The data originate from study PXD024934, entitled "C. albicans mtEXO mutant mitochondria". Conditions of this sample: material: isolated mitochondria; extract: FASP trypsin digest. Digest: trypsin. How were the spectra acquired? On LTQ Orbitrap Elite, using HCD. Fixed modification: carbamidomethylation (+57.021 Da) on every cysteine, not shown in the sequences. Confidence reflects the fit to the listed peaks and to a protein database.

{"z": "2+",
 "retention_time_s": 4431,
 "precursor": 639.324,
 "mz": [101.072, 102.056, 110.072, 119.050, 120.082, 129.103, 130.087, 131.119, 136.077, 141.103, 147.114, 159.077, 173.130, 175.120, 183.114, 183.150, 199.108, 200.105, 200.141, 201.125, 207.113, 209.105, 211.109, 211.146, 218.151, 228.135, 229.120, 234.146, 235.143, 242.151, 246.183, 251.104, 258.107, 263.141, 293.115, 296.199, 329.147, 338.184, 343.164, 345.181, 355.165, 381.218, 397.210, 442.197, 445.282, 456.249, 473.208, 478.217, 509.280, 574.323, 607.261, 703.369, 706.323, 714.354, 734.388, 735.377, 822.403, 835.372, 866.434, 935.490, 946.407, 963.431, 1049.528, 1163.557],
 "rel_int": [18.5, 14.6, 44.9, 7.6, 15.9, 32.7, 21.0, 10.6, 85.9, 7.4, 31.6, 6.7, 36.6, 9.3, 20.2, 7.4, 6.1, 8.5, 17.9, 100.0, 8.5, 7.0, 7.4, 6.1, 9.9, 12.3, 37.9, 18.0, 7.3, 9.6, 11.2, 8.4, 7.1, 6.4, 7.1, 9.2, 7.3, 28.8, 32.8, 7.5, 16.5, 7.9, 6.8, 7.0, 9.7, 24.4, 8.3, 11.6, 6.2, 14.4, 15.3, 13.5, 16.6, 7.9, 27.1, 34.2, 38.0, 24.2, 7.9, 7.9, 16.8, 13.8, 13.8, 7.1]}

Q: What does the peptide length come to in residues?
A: Peptide length = 11 residues.

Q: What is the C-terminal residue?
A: Lysine [K].

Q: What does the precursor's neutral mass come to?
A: The m/z less the proton mass (1.00728), all multiplied by 2, is 1276.633 Da.

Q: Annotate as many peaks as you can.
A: 147.114 (y1 +K), 218.151 (y2 +A), 381.218 (y3 +Y), 509.280 (y4 +Q), 735.377 (y6 +PE), 822.403 (y7 +S), 935.490 (y8 +I), 1049.528 (y9 +N), 229.120 (b2 +DL), 343.164 (b3 +N), 456.249 (b4 +I), 129.103 (y1-18), 130.087 (y1-17), 200.141 (y2-18), 211.109 (b2-18), 201.125 (a2), 228.135 (int LN), 355.165 (int PEQ), 442.197 (int SPEQ), 101.072 (Q immonium), 102.056 (E immonium), 136.077 (Y immonium)

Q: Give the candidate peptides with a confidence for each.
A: DLNISPEQYAK, probability 99%
Probably mixed in: LSLQEVEDESK, charge 2, m/z 638.82; its peaks: 234.146 (y2), 478.217 (y4), 607.261 (y5), 835.372 (y7), 963.431 (y8), 1163.557 (y10)